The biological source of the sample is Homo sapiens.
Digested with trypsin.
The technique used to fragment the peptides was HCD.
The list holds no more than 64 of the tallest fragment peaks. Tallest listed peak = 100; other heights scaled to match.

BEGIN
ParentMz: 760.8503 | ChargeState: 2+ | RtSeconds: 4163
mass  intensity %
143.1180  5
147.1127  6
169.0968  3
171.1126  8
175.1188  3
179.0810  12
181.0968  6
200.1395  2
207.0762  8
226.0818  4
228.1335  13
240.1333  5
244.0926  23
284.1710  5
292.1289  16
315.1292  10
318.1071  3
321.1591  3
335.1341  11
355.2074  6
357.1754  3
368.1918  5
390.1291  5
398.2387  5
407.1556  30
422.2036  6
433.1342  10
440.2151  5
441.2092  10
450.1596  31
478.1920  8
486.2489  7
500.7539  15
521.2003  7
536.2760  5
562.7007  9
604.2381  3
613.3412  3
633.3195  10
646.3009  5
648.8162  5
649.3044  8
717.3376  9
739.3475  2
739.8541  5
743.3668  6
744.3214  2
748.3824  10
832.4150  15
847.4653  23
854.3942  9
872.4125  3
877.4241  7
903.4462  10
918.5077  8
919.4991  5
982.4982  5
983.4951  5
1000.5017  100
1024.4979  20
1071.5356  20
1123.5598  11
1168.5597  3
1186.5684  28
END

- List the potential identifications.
  (carb)-YQDAPAAQFMAHK
Confidence in the match: 0.99

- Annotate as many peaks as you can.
  147.1127,y1
169.0968,internal-AP
179.0810,a1
207.0762,b1
240.1333,internal-APA
244.0926,internal-QD
284.1710,y2
315.1292,internal-QDA
318.1071,b2-NH3
335.1341,b2
355.2074,y3
368.1918,internal-PAAQ
433.1342,b3-NH3
450.1596,b3
486.2489,y4
500.7539,y9(2+)
521.2003,b4
536.2760,y10(2+)
633.3195,y5
646.3009,internal-PAAQFM
648.8162,y12-H2O(2+)
649.3044,y12-NH3(2+)
832.4150,y7
903.4462,y8
1000.5017,y9
1071.5356,y10
1168.5597,y11-H2O
1186.5684,y11

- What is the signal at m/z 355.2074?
  m/z 355.2074 is assigned as y3, that is, the last 3 residues (AHK), charge 1+.

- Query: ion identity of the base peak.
  The peak at m/z 1000.5017 is the ion y9, which here means the last 9 residues (PAAQFMAHK), charge 1+.